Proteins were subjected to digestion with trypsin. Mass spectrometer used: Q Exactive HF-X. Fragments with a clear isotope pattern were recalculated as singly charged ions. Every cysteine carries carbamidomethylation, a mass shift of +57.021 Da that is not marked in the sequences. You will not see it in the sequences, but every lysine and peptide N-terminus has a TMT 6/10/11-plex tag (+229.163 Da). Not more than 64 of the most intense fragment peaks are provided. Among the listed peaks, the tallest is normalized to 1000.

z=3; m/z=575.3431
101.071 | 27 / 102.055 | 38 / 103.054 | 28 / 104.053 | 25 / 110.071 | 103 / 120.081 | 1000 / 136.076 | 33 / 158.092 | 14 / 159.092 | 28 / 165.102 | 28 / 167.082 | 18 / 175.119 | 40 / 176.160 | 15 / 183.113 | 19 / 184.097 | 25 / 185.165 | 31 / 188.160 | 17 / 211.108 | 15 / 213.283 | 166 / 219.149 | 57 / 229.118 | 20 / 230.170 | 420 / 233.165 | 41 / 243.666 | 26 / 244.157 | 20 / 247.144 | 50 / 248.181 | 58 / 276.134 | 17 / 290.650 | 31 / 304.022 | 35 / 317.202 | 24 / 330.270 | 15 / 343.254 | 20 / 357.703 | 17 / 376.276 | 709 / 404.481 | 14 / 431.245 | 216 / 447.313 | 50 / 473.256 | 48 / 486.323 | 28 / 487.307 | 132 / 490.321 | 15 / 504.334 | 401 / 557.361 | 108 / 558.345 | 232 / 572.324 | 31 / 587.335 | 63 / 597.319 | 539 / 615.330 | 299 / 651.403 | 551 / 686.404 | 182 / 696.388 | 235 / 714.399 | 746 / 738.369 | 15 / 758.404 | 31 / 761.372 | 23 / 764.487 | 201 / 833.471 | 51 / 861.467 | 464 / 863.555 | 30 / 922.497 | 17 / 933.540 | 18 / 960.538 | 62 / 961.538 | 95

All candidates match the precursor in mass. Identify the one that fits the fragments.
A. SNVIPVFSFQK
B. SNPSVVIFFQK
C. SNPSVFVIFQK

Candidate C.

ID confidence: 99%
What each peak is: y1 +K at 376.276 | y2 +Q at 504.334 | y3 +F at 651.403 | y4 +I at 764.487 | y5 +V at 863.555 | b1 +S at 317.202 | b2 +N at 431.245 | b4 +PS at 615.330 | b5 +V at 714.399 | b6 +F at 861.467 | b7 +V at 960.538 | y2-H2O at 486.323 | y2-NH3 at 487.307 | y2-NH3^2+ at 244.157 | b4-H2O at 597.319 | b5-H2O at 696.388 | a4 at 587.335 | a5 at 686.404 | a6 at 833.471 | int VF-CO at 219.149 | int VF at 247.144 | int FQ at 276.134 | imm. Q at 101.071 | imm. F at 120.081 | whole tag at 230.170